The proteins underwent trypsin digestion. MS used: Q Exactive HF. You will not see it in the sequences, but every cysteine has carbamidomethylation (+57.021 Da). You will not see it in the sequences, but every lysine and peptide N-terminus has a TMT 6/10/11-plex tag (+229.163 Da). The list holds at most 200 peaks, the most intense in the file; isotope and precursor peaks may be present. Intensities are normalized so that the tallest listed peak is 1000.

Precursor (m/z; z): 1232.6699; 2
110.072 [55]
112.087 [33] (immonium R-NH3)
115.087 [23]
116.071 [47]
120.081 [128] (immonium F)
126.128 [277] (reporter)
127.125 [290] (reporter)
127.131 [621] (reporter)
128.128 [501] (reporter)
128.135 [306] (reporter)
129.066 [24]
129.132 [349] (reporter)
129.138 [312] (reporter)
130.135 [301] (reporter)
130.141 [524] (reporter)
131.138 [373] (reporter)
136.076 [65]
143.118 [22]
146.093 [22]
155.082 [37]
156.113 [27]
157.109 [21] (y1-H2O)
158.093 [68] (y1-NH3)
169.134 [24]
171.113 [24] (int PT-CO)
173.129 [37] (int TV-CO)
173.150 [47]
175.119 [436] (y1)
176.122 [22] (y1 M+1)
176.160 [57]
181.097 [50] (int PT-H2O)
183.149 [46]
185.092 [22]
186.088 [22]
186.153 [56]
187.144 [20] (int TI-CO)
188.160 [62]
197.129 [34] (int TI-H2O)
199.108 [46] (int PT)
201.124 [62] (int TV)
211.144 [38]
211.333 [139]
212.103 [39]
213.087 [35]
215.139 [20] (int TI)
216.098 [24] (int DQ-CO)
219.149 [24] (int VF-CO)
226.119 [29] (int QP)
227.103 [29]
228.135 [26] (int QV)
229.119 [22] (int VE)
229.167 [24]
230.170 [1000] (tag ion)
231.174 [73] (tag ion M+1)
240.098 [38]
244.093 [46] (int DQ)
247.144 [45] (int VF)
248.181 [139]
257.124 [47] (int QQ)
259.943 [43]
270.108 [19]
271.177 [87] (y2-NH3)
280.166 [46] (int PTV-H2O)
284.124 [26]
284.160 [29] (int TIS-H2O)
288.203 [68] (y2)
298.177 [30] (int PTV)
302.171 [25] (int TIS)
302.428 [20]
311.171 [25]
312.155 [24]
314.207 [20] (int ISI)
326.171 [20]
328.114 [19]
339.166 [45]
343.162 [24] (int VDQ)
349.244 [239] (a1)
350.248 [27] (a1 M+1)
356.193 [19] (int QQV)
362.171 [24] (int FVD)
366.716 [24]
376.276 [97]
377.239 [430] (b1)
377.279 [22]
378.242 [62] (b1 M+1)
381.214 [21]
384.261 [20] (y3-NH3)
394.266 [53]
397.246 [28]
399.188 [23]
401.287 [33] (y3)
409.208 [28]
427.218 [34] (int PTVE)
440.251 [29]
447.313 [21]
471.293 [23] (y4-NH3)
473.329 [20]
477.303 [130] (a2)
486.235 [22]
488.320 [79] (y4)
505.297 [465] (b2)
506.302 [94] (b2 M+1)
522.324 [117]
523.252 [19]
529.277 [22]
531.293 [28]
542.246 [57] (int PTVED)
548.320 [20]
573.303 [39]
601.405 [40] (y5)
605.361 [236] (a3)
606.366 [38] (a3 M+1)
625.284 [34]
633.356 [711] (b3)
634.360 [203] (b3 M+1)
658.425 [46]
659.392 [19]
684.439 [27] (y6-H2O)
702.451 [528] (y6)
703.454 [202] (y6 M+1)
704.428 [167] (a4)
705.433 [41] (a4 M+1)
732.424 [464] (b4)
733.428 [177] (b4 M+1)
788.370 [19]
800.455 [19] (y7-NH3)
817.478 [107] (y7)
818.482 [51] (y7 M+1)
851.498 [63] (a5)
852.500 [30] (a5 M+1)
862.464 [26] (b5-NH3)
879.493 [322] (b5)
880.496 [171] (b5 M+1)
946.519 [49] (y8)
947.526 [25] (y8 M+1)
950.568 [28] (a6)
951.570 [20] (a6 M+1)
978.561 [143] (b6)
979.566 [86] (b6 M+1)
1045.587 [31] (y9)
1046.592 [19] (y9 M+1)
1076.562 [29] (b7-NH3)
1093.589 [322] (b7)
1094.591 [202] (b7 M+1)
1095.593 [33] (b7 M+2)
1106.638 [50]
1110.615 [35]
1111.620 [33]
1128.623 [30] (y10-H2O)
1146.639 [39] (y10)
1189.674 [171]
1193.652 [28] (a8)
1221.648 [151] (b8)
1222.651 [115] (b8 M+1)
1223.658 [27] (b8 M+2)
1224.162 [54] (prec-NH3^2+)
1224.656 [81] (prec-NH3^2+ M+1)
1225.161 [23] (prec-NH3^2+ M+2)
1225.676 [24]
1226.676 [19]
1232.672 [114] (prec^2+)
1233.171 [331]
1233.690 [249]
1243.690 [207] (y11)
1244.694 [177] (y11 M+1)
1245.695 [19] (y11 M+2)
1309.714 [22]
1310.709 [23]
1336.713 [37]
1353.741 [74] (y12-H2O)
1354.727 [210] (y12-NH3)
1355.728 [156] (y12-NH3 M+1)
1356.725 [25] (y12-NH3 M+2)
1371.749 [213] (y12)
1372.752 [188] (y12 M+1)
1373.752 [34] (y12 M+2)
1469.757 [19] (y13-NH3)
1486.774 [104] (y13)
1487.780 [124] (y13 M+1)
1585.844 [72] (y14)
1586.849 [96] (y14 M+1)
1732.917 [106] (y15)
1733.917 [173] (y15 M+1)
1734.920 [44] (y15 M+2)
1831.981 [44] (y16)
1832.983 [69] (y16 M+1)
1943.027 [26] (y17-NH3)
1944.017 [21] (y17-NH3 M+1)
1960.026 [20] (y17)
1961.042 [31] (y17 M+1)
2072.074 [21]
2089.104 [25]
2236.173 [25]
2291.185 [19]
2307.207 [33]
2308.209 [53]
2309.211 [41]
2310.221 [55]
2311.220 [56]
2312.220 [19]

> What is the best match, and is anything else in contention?
#1 FQQVFVDQPTVEDTISILR (99%)

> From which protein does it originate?
Chaperone protein ClpB 1 (clpB1, P53533), residues 335 to 353 (shared; other genes: 1).

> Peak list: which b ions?
b1, b2, b3, b4, b5, b6, b7 and b8.

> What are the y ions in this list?
y1, y2, y3, y4, y5, y6, y7, y8, y9, y10, y11, y12, y13, y14, y15, y16 and y17.

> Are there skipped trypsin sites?
None present.